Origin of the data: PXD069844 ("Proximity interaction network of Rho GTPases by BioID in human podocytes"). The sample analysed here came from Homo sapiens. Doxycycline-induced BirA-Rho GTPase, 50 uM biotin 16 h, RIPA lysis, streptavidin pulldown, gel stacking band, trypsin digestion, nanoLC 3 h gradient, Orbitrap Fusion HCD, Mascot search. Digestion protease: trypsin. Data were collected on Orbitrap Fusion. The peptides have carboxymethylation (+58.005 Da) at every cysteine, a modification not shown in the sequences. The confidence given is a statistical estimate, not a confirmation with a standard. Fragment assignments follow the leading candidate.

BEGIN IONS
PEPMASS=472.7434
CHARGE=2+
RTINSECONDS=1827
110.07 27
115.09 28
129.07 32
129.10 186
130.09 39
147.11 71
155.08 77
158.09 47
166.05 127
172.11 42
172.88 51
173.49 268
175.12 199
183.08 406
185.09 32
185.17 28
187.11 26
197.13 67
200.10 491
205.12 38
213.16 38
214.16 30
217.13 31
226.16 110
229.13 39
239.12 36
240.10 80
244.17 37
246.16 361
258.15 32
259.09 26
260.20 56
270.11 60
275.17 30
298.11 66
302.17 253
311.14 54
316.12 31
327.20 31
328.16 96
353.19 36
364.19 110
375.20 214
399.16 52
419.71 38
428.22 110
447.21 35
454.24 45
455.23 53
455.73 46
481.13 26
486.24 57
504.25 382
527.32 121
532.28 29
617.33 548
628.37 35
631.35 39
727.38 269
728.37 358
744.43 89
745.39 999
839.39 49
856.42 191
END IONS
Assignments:
175.12 → y_1
246.16 → y_2
375.20 → y_3
504.25 → y_4
617.33 → y_5
745.39 → y_6
200.10 → b_2
328.16 → b_3
158.09 → y_1-NH3
229.13 → y_2-NH3
486.24 → y_4-H2O
727.38 → y_6-H2O
728.37 → y_6-NH3
364.19 → y_6-H2O++
856.42 → y_7-NH3
428.22 → y_7-H2O++
183.08 → b_2-NH3
311.14 → b_3-NH3
172.11 → a_2
259.09 → int(EE)
Potential peptides:
1. AQQLEEAR (prob. 99%)
Mods: none; Elemental formula: C38H65N13O15; Precursor error: -0.1 ppm; Explained intensity: 65%; Organism: Homo sapiens; Observed mass: 943.472 Da; Order not shown by the fragments: A1-Q2